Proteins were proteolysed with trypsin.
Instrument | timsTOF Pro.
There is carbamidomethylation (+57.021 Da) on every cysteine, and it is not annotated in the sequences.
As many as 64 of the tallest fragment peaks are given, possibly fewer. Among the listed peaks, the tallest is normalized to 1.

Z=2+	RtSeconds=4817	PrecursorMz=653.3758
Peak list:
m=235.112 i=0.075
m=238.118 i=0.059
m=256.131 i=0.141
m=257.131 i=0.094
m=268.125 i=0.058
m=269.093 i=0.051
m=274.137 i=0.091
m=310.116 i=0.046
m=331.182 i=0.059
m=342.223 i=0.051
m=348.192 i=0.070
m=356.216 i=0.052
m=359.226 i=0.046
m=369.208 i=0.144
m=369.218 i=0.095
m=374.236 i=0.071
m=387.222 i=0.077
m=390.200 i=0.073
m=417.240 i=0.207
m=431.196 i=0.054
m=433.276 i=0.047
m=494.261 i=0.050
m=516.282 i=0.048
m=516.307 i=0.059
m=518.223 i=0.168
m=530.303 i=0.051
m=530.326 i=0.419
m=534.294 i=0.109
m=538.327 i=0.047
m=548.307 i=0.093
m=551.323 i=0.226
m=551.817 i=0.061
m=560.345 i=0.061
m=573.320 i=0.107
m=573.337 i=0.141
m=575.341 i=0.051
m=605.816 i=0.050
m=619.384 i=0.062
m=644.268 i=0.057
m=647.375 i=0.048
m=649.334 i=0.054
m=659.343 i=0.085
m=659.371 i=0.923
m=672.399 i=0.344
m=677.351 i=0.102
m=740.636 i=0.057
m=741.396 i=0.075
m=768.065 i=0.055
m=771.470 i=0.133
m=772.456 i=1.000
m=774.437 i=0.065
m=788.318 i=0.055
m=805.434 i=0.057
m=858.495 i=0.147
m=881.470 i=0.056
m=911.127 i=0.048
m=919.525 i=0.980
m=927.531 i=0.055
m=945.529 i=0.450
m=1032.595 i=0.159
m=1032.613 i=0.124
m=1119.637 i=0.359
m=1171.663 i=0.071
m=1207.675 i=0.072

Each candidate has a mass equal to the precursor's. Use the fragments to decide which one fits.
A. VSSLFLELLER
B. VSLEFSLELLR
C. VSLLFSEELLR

The answer is A. Matched b and y ion counts: 11 for A, 2 for B and 5 for C.

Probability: 99%
Fragment assignments:
772.456: y6
919.525: y7
659.371: y5
530.326: y4
1119.637: y9
551.323: y9-H2O 2+
417.240: y3
256.131: b3-H2O
1032.613: y8
534.294: b5
369.218: b4-H2O
274.137: b3
387.222: b4
390.200: int(FLE)
348.192: int(SLF)
619.384: a6
551.817: y9-NH3 2+
356.216: int(LEL)
647.375: b6
516.282: b5-H2O
359.226: a4
Apparently also in the isolation window: DFVSSVVGEIVR, 2+, precursor 653.85. Ions: y5 573.337, y6 672.399, y7 771.470, y9 945.529